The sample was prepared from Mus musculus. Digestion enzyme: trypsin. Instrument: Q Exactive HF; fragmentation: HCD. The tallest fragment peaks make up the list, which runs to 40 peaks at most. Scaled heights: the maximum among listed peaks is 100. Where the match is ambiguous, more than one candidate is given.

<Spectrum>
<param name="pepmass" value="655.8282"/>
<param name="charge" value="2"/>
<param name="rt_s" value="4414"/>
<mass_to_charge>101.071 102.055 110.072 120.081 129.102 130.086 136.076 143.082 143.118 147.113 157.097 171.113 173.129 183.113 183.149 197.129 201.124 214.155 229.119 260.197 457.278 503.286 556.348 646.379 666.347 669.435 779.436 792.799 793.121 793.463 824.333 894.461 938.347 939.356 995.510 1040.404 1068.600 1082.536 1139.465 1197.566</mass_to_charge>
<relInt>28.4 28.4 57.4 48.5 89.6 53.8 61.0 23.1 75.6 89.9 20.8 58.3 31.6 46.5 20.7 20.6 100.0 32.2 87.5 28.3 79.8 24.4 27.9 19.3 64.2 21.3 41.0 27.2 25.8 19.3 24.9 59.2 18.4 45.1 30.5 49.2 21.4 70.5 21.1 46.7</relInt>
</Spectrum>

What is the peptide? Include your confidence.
{"LDSTDIYNELK": "99%"}

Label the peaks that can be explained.
201.12 -> a2+, 147.11 -> y1+, 129.10 -> y1-H2O+, 229.12 -> b2+, 1082.54 -> y9+, 666.35 -> y5+, 136.08 -> imm(Y), 894.46 -> y7+, 130.09 -> y1-NH3+, 1197.57 -> y10+, 779.44 -> y6+, 995.51 -> y8+, 102.06 -> imm(E), 260.20 -> y2+, 503.29 -> y4+

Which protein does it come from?
Tripeptidyl-peptidase 2 (Tpp2, Q64514), residues 1049 to 1059.